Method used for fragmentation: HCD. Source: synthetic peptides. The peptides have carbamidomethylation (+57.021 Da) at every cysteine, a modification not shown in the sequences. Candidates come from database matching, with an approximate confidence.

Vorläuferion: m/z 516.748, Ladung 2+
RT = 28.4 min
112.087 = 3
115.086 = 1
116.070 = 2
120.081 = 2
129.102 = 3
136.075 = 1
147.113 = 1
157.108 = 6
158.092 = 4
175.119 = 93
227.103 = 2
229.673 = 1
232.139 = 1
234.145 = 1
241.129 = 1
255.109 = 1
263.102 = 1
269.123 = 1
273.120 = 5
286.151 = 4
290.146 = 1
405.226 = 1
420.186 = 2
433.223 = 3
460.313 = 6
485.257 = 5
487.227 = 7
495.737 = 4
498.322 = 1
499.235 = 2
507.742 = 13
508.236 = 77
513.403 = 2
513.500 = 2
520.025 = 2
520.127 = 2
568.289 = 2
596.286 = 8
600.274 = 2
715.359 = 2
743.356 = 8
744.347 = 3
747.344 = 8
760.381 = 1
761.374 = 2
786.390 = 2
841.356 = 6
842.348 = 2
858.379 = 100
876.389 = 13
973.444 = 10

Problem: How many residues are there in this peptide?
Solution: Residue count: 7.

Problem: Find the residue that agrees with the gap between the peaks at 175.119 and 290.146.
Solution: Gap of 115.027 observed, consistent with residue mass 115.027 for aspartate (D).

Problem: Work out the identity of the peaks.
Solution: 175.12 (y1+ +R); 290.15 (y2+ +D); 600.27 (y4+ +YF); 747.34 (y5+ +F); 876.39 (y6+ +E); 286.15 (b2+ +RE); 433.22 (b3+ +F); 596.29 (b4+ +Y); 743.36 (b5+ +F); 858.38 (b6+ +D); 157.11 (y1-H2O+); 158.09 (y1-NH3+); 273.12 (y2-NH3+); 420.19 (y3-NH3+); 269.12 (b2-NH3+); 841.36 (b6-NH3+); 405.23 (a3+); 568.29 (a4+); 715.36 (a5+); 507.74 (prec-H2O++); 508.24 (prec-NH3++); 263.10 (internal FD); 112.09 (Imm-R-NH3); 120.08 (Imm-F); 136.08 (Imm-Y)

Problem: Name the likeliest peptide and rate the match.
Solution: REFYFDR (prob. 99%)

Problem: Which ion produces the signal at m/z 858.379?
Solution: The peak at m/z 858.379 is the ion b6+, which here means the first 6 residues (REFYFD), charge 1+.

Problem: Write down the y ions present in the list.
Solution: y1, y2, y4, y5 and y6.

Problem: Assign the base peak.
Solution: The ion at m/z 858.379 is b6+, corresponding to the first 6 residues (REFYFD), charge 1+.

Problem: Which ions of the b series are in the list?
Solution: b2, b3, b4, b5 and b6.